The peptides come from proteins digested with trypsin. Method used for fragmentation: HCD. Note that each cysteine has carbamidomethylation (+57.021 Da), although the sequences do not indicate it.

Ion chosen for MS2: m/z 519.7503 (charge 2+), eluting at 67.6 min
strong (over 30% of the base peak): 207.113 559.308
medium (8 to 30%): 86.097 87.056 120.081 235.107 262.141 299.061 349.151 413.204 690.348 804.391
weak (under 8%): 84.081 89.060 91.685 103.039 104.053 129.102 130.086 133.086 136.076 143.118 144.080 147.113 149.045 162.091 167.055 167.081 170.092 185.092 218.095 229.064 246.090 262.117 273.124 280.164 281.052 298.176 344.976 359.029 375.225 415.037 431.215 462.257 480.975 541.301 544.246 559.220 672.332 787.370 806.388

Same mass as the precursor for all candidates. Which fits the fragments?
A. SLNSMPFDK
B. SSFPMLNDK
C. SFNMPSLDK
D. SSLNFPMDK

Option C.

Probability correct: 0.99
Ion assignments:
| m/z | ion |
|---|---|
| 147.11 | y1 |
| 262.14 | y2 |
| 375.23 | y3 |
| 462.26 | y4 |
| 559.31 | y5 |
| 690.35 | y6 |
| 804.39 | y7 |
| 235.11 | b2 |
| 349.15 | b3 |
| 129.10 | y1-H2O |
| 130.09 | y1-NH3 |
| 541.30 | y5-H2O |
| 672.33 | y6-H2O |
| 787.37 | y7-NH3 |
| 207.11 | a2 |
| 167.08 | internal PS-H2O |
| 185.09 | internal PS |
| 218.10 | internal NM-CO |
| 246.09 | internal NM |
| 262.12 | internal FN |
| 280.16 | internal PSL-H2O |
| 298.18 | internal PSL |
| 413.20 | internal PSLD |
| 84.08 | K-NH3 immonium |
| 86.10 | L/I immonium |
| 87.06 | N immonium |
| 104.05 | M immonium |
| 120.08 | F immonium |